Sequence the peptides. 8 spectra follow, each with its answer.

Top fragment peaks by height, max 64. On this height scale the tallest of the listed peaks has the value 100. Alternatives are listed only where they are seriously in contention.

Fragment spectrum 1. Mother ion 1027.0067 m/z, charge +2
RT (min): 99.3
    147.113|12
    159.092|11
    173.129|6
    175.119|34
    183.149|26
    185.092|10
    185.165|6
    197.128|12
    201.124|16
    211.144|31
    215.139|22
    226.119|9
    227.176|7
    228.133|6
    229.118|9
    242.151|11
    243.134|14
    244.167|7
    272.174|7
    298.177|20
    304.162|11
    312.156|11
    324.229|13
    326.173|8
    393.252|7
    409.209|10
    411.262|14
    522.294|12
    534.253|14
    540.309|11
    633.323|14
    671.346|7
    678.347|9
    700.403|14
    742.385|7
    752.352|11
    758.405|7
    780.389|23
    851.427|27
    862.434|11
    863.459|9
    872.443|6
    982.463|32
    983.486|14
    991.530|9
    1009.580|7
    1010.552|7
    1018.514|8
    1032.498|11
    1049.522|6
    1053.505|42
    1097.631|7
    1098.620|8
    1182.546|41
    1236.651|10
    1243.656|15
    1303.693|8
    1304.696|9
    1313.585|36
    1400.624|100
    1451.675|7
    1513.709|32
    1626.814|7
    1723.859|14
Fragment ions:
| m/z | ion |
|---|---|
| 175.12 | y1 |
| 304.16 | y2 |
| 534.25 | y4 |
| 633.32 | y5 |
| 780.39 | y6 |
| 851.43 | y7 |
| 982.46 | y8 |
| 1053.51 | y9 |
| 1182.55 | y10 |
| 1313.59 | y11 |
| 1400.62 | y12 |
| 1513.71 | y13 |
| 1626.81 | y14 |
| 1723.86 | y15 |
| 862.43 | y15²⁺ |
| 243.13 | b2 |
| 540.31 | b5 |
| 312.16 | b3-H2O |
| 409.21 | b4-H2O |
| 522.29 | b5-H2O |
| 215.14 | a2 |
| 173.13 | internal IS-CO |
| 183.15 | internal PL-CO |
| 185.09 | internal SP |
| 201.12 | internal IS |
| 211.14 | internal PL |
| 227.18 | internal LL |
| 298.18 | internal ISP |
| 324.23 | internal PLL |
| 411.26 | internal ISPL |
| 671.35 | internal PLLSME |
Sequence: EISPLLSMEAMAFVTEER
Assignment confidence: almost certain
Modifications: none
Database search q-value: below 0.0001
Protein's organism: Homo sapiens

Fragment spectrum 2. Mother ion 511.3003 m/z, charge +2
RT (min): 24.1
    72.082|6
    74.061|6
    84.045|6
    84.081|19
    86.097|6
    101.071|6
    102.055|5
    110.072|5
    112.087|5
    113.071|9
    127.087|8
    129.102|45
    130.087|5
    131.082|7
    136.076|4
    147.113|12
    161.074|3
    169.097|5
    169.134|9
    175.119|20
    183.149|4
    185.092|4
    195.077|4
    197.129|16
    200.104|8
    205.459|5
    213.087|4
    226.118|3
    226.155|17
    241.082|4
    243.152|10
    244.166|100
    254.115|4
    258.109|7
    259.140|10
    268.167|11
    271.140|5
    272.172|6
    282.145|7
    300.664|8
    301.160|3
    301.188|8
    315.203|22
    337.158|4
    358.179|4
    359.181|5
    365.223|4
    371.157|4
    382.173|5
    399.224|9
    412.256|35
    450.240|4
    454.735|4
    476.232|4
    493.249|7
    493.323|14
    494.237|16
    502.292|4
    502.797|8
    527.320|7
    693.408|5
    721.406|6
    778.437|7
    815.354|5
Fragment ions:
| m/z | ion |
|---|---|
| 147.11 | y1 |
| 244.17 | y2 |
| 301.19 | y3 |
| 721.41 | b6 |
| 778.44 | b7 |
| 129.10 | y1-H2O |
| 130.09 | y1-NH3 |
| 226.16 | y2-H2O |
| 502.29 | prec-H2O²⁺ |
| 268.17 | internal LGP |
| 72.08 | Imm-V |
| 74.06 | Imm-T |
| 84.08 | Imm-K-NH3 |
| 86.10 | Imm-L/I |
| 110.07 | Imm-H |
| 112.09 | Imm-R-NH3 |
Sequence: RVNHTLGPK
Assignment confidence: highly likely
Modifications: none
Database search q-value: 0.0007
Protein's organism: Homo sapiens

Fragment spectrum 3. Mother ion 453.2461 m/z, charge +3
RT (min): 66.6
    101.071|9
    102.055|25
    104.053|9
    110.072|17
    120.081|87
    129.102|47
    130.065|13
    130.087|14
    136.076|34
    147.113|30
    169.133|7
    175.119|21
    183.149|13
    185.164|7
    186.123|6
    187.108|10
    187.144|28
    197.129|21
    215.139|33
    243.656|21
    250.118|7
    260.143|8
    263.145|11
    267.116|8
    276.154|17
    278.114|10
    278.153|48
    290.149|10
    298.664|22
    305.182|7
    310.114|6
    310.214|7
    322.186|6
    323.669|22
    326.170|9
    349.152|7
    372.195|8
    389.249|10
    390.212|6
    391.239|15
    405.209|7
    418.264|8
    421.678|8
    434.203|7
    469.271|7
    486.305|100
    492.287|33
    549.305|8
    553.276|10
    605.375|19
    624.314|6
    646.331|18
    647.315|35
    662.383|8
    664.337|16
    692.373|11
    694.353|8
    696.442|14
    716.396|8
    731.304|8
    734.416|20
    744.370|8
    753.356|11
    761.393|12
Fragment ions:
| m/z | ion |
|---|---|
| 147.11 | y1 |
| 278.15 | y2 |
| 391.24 | y3 |
| 492.29 | y4 |
| 605.38 | y5 |
| 734.42 | y6 |
| 390.21 | b3 |
| 553.28 | b4 |
| 624.31 | b5 |
| 753.36 | b6 |
| 129.10 | y1-H2O |
| 130.09 | y1-NH3 |
| 260.14 | y2-H2O |
| 716.40 | y6-H2O |
| 349.15 | internal NYA |
| 102.06 | Imm-E |
| 104.05 | Imm-M |
| 120.08 | Imm-F |
| 136.08 | Imm-Y |
Sequence: FKNYAELTIMK
Assignment confidence: almost certain
Modifications: none
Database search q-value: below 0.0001
Protein's organism: Homo sapiens

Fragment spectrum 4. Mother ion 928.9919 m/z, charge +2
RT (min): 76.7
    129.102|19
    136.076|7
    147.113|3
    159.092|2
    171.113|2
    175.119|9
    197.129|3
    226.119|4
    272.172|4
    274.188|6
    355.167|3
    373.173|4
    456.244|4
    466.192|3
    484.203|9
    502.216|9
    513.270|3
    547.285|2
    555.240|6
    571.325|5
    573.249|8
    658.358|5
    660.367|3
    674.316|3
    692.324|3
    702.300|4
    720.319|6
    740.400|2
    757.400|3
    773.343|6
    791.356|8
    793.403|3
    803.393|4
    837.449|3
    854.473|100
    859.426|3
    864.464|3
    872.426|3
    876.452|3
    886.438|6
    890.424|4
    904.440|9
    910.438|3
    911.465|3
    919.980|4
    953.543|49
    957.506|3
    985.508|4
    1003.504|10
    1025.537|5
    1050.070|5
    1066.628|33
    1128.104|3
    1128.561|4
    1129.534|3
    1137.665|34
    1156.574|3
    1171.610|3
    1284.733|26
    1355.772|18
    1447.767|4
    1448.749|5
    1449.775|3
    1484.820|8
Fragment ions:
| m/z | ion |
|---|---|
| 175.12 | y1 |
| 274.19 | y2 |
| 571.33 | y5 |
| 658.36 | y6 |
| 854.47 | y8 |
| 953.54 | y9 |
| 1066.63 | y10 |
| 1137.67 | y11 |
| 1284.73 | y12 |
| 1355.77 | y13 |
| 1484.82 | y14 |
| 864.46 | y16²⁺ |
| 373.17 | b3 |
| 502.22 | b4 |
| 573.25 | b5 |
| 720.32 | b6 |
| 791.36 | b7 |
| 904.44 | b8 |
| 1003.50 | b9 |
| 740.40 | y7-NH3 |
| 837.45 | y8-NH3 |
| 484.20 | b4-H2O |
| 555.24 | b5-H2O |
| 773.34 | b7-H2O |
| 886.44 | b8-H2O |
| 985.51 | b9-H2O |
| 692.32 | a6 |
| 876.45 | a8 |
| 919.98 | prec-H2O²⁺ |
| 197.13 | internal VP |
Sequence: EDKEAFAIVPVSPAEVR
Assignment confidence: almost certain
Modifications: none
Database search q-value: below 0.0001
Protein's organism: Homo sapiens

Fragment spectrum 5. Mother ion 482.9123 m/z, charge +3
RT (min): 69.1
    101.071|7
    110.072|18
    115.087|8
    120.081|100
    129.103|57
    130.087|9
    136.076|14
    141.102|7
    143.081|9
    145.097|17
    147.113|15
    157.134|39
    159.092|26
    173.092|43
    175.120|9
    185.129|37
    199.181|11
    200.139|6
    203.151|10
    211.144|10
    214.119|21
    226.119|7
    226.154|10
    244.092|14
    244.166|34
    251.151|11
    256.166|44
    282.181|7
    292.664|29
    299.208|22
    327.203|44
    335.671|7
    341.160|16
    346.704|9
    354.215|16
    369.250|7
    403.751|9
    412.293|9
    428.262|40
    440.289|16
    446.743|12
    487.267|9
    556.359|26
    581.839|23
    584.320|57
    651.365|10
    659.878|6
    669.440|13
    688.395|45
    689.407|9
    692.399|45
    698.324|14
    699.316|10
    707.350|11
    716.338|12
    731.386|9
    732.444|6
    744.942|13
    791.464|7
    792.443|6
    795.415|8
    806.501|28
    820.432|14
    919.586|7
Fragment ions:
| m/z | ion |
|---|---|
| 147.11 | y1 |
| 244.17 | y2 |
| 487.27 | y4 |
| 584.32 | y5 |
| 292.66 | y5²⁺ |
| 731.39 | y6 |
| 716.34 | b6 |
| 129.10 | y1-H2O |
| 130.09 | y1-NH3 |
| 226.15 | y2-H2O |
| 698.32 | b6-H2O |
| 699.32 | b6-NH3 |
| 341.16 | internal PGW |
| 120.08 | Imm-F |
| 159.09 | Imm-W |
Sequence: KWENGTFPGWPK
Assignment confidence: highly likely
Modifications: none
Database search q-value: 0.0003
Protein's organism: Homo sapiens

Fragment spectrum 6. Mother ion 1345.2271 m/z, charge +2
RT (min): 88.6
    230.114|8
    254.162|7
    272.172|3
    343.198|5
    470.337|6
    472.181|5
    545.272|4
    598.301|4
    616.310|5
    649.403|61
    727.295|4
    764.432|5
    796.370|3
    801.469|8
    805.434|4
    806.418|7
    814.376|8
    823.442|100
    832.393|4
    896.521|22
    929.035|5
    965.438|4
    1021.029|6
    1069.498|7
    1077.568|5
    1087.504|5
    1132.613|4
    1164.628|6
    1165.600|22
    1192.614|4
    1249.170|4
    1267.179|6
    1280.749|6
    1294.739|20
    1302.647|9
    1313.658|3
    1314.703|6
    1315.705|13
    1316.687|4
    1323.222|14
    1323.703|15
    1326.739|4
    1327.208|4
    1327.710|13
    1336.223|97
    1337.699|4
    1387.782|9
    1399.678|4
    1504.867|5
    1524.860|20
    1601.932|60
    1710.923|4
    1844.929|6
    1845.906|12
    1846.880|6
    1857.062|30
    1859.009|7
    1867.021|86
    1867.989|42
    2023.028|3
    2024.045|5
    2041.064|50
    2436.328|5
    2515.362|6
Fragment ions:
| m/z | ion |
|---|---|
| 649.40 | y5 |
| 764.43 | y6 |
| 1387.78 | y12 |
| 1524.86 | y13 |
| 1710.92 | y15 |
| 1867.02 | y17 |
| 2436.33 | y23 |
| 1267.18 | y24²⁺ |
| 254.16 | b2 |
| 823.44 | b8 |
| 1165.60 | b12 |
| 1302.65 | b13 |
| 2041.06 | b20 |
| 1021.03 | b20²⁺ |
| 1077.57 | b21²⁺ |
| 2515.36 | b24 |
| 805.43 | b8-H2O |
| 806.42 | b8-NH3 |
| 2023.03 | b20-H2O |
| 2024.05 | b20-NH3 |
| 1192.61 | b23-H2O²⁺ |
| 1249.17 | b24-H2O²⁺ |
| 1336.22 | prec-H2O²⁺ |
| 230.11 | internal TQ |
Sequence: RPVINAGDGVGEHPTQALLDIFTIR
Assignment confidence: highly likely
Modifications: none
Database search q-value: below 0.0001
Protein's organism: Homo sapiens

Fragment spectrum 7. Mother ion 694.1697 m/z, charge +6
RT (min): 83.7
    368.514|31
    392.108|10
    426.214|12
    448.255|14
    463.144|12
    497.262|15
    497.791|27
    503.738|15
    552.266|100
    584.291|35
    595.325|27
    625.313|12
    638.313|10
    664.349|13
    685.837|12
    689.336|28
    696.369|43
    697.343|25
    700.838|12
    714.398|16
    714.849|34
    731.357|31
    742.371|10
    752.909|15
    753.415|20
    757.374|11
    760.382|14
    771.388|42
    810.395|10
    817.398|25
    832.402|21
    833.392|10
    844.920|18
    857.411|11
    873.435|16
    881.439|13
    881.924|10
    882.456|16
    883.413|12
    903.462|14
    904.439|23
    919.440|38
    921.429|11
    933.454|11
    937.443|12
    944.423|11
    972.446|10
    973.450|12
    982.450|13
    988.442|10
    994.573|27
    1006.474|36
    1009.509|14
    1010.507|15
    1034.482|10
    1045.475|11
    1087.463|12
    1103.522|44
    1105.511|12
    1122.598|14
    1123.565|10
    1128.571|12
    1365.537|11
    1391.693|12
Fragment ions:
| m/z | ion |
|---|---|
| 426.21 | y3 |
| 497.26 | y4 |
| 584.29 | y5 |
| 731.36 | y6 |
| 832.40 | y7 |
| 919.44 | y8 |
| 1006.47 | y9 |
| 503.74 | y9²⁺ |
| 1103.52 | y10 |
| 552.27 | y10²⁺ |
| 368.51 | y10³⁺ |
| 448.26 | b4 |
| 595.33 | b5 |
| 857.41 | b7 |
| 972.45 | b8 |
| 1087.46 | b9 |
| 1365.54 | b11 |
| 944.42 | b24³⁺ |
| 988.44 | y9-H2O |
| 933.45 | y18-H2O²⁺ |
| 973.45 | b8 M+1 |
Sequence: KYGVFFDDDYDYLQHLKEPSGPSELIPSSTFSAHNR
Assignment confidence: highly likely
Modifications: none
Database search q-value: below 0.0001
Protein's organism: Homo sapiens

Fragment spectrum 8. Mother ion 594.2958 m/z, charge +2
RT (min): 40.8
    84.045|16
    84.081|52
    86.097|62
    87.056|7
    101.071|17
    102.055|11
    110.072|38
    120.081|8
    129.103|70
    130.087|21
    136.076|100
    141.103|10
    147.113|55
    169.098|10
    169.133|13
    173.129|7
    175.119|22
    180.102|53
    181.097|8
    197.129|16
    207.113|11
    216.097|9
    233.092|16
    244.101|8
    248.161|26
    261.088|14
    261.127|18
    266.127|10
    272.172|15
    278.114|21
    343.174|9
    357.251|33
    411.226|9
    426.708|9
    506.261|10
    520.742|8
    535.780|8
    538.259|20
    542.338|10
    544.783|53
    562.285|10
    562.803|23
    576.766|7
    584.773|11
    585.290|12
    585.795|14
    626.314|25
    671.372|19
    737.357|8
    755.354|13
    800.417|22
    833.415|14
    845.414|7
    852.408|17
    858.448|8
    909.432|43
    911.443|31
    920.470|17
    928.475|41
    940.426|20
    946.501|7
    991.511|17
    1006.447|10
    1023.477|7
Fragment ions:
| m/z | ion |
|---|---|
| 147.11 | y1 |
| 248.16 | y2 |
| 562.29 | y5 |
| 845.41 | y7 |
| 343.17 | b3 |
| 626.31 | b5 |
| 940.43 | b8 |
| 129.10 | y1-H2O |
| 130.09 | y1-NH3 |
| 1023.48 | b9-H2O |
| 585.29 | prec-H2O²⁺ |
| 84.05 | Imm-Q-NH3 |
| 84.08 | Imm-K-NH3 |
| 101.07 | Imm-Q |
| 585.80 | prec-H2O²⁺ M+1 |
Sequence: ARDPWAQDTK
Assignment confidence: highly likely
Modifications: none
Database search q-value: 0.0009
Protein's organism: Homo sapiens

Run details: Organism: Homo sapiens. Recorded for this sample: material: anti-Flag immunoprecipitate from whole-cell lysate; extract: Flag affinity pull-down, SDS-PAGE gel bands. Protein digestion was performed with trypsin. Recorded with HCD fragmentation (instrument: Q Exactive HF).